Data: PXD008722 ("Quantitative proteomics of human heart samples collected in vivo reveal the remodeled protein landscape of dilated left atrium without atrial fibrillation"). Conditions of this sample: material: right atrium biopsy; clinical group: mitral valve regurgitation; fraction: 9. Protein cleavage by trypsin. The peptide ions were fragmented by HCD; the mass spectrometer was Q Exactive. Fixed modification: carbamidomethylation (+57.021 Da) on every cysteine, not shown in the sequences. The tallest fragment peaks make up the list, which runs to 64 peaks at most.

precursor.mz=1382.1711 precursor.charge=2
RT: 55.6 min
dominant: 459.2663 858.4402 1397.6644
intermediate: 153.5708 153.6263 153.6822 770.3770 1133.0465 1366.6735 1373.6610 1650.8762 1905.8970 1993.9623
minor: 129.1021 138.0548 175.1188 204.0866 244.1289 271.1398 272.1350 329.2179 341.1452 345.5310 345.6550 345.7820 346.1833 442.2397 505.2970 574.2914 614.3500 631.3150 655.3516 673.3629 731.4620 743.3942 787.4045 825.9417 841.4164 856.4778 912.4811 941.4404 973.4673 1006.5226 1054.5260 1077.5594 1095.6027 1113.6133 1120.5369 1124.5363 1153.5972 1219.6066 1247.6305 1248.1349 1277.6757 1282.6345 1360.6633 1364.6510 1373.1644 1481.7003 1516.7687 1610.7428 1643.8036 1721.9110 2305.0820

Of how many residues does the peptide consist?
Its length is 26 residues.

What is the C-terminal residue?
It is arginine (R).

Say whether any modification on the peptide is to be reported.
None.

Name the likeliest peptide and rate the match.
AQALDRDGNLVEDFVFDAGVGDIGNR (0.99)

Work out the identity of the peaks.
175.1188 [y1], 271.1398 [b3], 272.1350 [y2-NH3], 346.1833 [y3], 442.2397 [y4-NH3], 459.2663 [y4], 574.2914 [y5], 631.3150 [y6], 655.3516 [b6], 770.3770 [b7], 787.4045 [y8], 841.4164 [y9-NH3], 858.4402 [y9], 941.4404 [b9], 973.4673 [y10], 1054.5260 [b10], 1120.5369 [y11], 1124.5363 [y21-NH3(2+)], 1133.0465 [y21(2+)], 1153.5972 [b11], 1219.6066 [y12], 1282.6345 [b12], 1366.6735 [y13], 1373.1644 [precursor-H2O(2+)], 1373.6610 [precursor-NH3(2+)], 1397.6644 [b13], 1481.7003 [y14], 1610.7428 [y15], 1643.8036 [b15], 1905.8970 [b17], 1993.9623 [y19], 2305.0820 [b22]

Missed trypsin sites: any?
The chain stayed uncut after R6, which makes 1.

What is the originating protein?
L-2-hydroxyglutarate dehydrogenase, mitochondrial (L2HGDH, Q9H9P8), residues 406 to 431.

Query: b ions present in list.
b3, b6, b7, b9, b10, b11, b12, b13, b15, b17 and b22.